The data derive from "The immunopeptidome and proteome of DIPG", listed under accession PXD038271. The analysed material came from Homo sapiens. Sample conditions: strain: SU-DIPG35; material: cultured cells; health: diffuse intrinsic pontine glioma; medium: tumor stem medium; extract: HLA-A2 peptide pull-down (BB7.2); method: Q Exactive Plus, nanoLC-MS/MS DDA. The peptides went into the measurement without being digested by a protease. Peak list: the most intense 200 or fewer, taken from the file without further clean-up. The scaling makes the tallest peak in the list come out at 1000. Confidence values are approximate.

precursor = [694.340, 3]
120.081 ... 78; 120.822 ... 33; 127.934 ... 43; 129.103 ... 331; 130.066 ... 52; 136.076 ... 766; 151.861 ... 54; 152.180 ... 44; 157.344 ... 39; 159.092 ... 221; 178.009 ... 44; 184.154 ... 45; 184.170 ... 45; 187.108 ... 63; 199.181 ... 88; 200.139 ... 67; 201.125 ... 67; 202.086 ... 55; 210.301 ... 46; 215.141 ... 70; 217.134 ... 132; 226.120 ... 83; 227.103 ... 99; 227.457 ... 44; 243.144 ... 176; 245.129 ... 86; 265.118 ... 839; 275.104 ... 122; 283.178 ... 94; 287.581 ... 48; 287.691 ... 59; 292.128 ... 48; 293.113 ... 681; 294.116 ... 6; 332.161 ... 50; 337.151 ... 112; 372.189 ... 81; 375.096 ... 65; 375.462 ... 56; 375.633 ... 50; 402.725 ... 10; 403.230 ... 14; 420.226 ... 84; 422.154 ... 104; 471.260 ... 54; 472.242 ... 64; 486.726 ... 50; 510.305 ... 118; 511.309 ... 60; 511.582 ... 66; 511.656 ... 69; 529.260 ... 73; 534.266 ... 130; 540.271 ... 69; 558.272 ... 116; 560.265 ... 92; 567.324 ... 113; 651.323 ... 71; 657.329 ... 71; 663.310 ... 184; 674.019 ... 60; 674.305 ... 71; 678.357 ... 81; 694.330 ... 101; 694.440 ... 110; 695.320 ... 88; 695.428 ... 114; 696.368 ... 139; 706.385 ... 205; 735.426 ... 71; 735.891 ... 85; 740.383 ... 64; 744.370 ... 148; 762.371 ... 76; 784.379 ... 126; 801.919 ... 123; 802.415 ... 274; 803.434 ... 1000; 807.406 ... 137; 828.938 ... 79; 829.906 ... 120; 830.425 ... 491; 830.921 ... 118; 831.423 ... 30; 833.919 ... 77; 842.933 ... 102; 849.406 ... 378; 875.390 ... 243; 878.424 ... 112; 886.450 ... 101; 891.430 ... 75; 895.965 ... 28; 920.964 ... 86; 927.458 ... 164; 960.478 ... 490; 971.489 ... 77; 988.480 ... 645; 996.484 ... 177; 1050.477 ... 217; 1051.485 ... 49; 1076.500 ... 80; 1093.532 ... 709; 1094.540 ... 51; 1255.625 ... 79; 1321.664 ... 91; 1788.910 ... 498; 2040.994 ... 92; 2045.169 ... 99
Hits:
1. YEEGPGKNLPFSVENKWS - 99%
PTMs: none
Molecular formula: C95H137N23O30
Theoretical neutral mass: 2079.9902 Da
Matched intensity: 55%
Bond coverage: 12 of 17
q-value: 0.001
Protein: Cytochrome c oxidase subunit 7C, mitochondrial (COX7C, P15954)
Species: Homo sapiens
Neutral mass: 2079.998 Da
Order taken from the database: Y1-E2, P5-N8, W17-S18
Fragment ions:
120.08 → imm F
136.08 → imm Y
159.09 → imm W
187.11 → internal SV
217.13 → internal PF-28
243.14 → internal KN
245.13 → internal PF
265.12 → a2
275.10 → b2-18
283.18 → internal PGK
292.13 → y2
293.11 → b2
294.12 → b2 13C
332.16 → y5^2
372.19 → internal ENK
420.23 → y3
422.15 → b3
510.31 → internal PGKNL
511.31 → internal PGKNL 13C
534.27 → y4
651.32 → b12-18^2
663.31 → y5
744.37 → y6-18
762.37 → y6
801.92 → y14^2
830.43 → y15^2
830.92 → y15^2 13C
831.42 → y15^2 13C2
849.41 → y7
875.39 → b8
886.45 → b16-18^2
960.48 → a9
988.48 → b9
996.48 → y8
1076.50 → y9-17
1093.53 → y9
1094.54 → y9 13C
1788.91 → y16